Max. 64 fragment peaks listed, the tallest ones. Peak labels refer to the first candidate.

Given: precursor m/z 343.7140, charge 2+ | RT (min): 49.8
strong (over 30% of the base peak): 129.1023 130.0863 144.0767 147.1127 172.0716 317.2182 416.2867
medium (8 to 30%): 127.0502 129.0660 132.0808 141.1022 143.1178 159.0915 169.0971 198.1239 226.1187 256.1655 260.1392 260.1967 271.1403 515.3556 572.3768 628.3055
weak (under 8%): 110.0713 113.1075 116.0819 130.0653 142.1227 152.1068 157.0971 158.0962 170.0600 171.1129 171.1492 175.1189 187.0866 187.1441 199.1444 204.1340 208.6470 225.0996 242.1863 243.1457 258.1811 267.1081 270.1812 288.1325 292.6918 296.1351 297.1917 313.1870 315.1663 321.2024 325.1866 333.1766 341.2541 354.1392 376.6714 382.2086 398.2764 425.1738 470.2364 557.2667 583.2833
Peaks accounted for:
147.1127  y1 +K
260.1967  y2 +I
317.2182  y3 +G
416.2867  y4 +V
208.6470  y4²⁺
515.3556  y5 +V
258.1811  y5²⁺
572.3768  y6 +G
172.0716  b2 +[Carbamidomethyl]-GG
271.1403  b3 +V
129.1023  y1-H2O
130.0863  y1-NH3
242.1863  y2-H2O
398.2764  y4-H2O
144.0767  a2
243.1457  a3
143.1178  int. GI-CO
157.0971  int. GV
171.1129  int. GI
171.1492  int. VV-CO
199.1444  int. VV
256.1655  int. GVV
270.1812  int. VGI
313.1870  int. GVVG
Top hit: [Carbamidomethyl]-GGVVGIK, 0.90
Chemical formula: C30H55N9O9 | Precursor mass error: +1.7 ppm | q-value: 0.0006 | Protein: Fructose-bisphosphate aldolase A (ALDOA, P04075) | Protein positions: 102-108 | Species: Homo sapiens | Order not fixed by the main ion series: none

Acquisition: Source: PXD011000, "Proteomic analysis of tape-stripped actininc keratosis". The biological material was derived from Homo sapiens. Tape-stripped stratum corneum; RapiGest extraction with sonication and heating, TCEP reduction, iodoacetamide alkylation, trypsin digestion, Oasis HLB desalting; label-free LC-MS/MS on Q Exactive. Experimental condition: material: skin stratum corneum (tape strip); clinical group: actinic keratosis lesion. Proteolysis was carried out with trypsin. Precursors were fragmented using HCD; instrument: Q Exactive.